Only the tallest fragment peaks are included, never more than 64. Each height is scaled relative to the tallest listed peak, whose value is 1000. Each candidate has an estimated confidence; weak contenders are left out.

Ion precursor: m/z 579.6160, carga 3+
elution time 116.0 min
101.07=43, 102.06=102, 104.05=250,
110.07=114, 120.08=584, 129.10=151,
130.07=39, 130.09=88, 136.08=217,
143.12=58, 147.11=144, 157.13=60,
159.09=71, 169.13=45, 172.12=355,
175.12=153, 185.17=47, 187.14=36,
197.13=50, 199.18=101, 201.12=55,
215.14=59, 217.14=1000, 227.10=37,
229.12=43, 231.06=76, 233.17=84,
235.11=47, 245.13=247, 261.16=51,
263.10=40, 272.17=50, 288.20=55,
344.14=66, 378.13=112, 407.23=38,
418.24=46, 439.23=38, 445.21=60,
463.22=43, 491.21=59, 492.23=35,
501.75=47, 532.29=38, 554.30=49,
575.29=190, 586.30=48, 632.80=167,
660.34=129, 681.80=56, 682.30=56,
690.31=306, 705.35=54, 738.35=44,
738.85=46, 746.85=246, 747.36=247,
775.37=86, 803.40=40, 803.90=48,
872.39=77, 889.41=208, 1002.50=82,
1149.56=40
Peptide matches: {"MLLN[Deamidated]DFLNDQNRDK": "confident, 99%"}
Elemental formula: C73H117N21O26S; Calculated mass: 1735.8199 Da; Explained intensity: 73%; Cleavages seen: 13 of 13; Taxon: Homo sapiens; Observed mass: 1735.826 Da; Stretches of unproven order: none
Interpreted peaks:
217.14,a2
120.08,imm. F
690.31,y11(2+)
104.05,imm. M
747.36,y12(2+) isotope
245.13,b2
746.85,y12(2+)
889.41,y7
575.29,y9(2+)
632.80,y10(2+)
129.10,y1-H2O
147.11,y1
660.34,y5
378.13,internal N[Deamidated]DF
130.09,y1-NH3
775.37,y6
233.17,internal FL-CO
1002.50,y8
872.39,y7-NH3
231.06,internal N[Deamidated]D
344.14,internal LN[Deamidated]D
445.21,y7(2+)
491.21,internal LN[Deamidated]DF
681.80,y11-NH3(2+)
201.12,internal LN[Deamidated]-CO
261.16,internal FL
803.90,y13(2+) isotope
235.11,internal DF-CO
501.75,y8(2+)
738.85,b12(2+) isotope
418.24,y3
738.35,b12(2+)
101.07,imm. Q
229.12,internal LN[Deamidated]
263.10,internal DF
1149.56,y9
803.40,y13(2+)
532.29,y4

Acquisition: Sample: Homo sapiens. The sample: method: Q Exactive, LC-MS/MS. Proteolysis: trypsin. The experiment used HCD for fragmentation.